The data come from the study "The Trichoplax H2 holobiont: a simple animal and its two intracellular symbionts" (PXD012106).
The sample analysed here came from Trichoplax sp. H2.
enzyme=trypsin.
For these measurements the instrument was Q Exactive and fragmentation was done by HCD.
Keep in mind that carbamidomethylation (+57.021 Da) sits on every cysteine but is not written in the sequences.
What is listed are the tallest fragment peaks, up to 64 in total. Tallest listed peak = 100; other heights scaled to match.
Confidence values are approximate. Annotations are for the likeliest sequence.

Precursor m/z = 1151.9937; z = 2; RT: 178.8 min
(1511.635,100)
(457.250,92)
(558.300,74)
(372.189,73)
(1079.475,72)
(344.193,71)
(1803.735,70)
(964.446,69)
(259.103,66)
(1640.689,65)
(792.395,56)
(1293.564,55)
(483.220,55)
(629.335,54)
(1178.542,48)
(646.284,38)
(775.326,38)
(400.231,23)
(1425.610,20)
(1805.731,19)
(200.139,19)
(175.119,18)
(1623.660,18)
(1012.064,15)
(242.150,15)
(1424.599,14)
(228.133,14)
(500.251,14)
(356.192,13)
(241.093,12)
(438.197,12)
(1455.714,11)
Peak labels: 175.119: y1 +R | 400.231: y3 +PQ | 457.250: y4 +G | 558.300: y5 +T | 629.335: y6 +A | 792.395: y7 +Y | 964.446: y9 +GD | 1079.475: y10 +D | 1178.542: y11 +V | 1293.564: y12 +D | 1424.599: y13 +M | 1511.635: y14 +S | 1640.689: y15 +E | 1803.735: y16 +Y | 259.103: b3 +GSN | 372.189: b4 +L | 500.251: b5 +Q | 1623.660: y15-NH3 | 241.093: b3-H2O | 483.220: b5-NH3 | 646.284: b6-NH3 | 775.326: b7-NH3 | 344.193: a4 | 200.139: internal NL-CO | 228.133: internal NL | 242.150: internal LQ | 356.192: internal NLQ | 1425.610: y13 iso1
Candidate peptides:
1) GSNLQYESMDVDGDYATGPQR - confident
PTMs: none
Theoretical neutral mass: 2301.9808 Da
Precursor mass error: -3.5 ppm
Share of listed intensity explained: 96%
Residues the ladder does not order: G1-N3, G13-D14, P19-Q20